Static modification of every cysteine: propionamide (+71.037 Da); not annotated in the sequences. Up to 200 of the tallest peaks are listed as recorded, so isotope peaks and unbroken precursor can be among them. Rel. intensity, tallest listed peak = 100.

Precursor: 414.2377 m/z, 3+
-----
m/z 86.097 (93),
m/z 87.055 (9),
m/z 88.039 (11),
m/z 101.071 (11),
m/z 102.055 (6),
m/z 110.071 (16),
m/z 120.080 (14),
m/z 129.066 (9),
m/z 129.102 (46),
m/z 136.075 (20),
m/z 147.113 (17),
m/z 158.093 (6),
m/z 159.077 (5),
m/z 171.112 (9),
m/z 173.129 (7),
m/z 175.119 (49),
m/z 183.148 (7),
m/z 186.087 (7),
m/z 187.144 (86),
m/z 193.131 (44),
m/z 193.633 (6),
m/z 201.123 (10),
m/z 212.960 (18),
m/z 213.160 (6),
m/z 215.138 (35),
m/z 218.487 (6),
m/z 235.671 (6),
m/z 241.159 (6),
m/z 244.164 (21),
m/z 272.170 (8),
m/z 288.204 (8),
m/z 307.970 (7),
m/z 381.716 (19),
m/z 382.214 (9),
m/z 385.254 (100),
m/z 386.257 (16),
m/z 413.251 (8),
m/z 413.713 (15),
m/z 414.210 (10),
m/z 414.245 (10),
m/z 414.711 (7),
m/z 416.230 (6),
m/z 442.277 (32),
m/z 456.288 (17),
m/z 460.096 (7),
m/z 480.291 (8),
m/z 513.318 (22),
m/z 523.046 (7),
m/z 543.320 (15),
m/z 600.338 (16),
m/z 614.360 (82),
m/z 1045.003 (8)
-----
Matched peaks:
175.119: y1
288.204: y2
385.254: y3
193.131: y3(2+)
456.288: y4
513.318: y5
600.338: y6
186.087: b2
158.093: a2
86.097: L/I immonium
88.039: D immonium
101.071: Q immonium
193.633: y3(2+) 13C
386.257: y3 13C
Sequence: GQKVLDSGAPIR [almost certain]
Elemental formula: C53H93N17O17
Monoisotopic mass: 1239.6935 Da
Precursor error: -1.8 ppm
Share of listed intensity explained: 40%
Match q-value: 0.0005
Observed mass: 1239.691 Da

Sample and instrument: Organism: Bos taurus. Conditions of this sample: strain: German Holstein; material: kidney cortex and medulla; medium: total mixed ration, 15% crude protein. Protease for the digest: trypsin. Spectra from Q Exactive HF.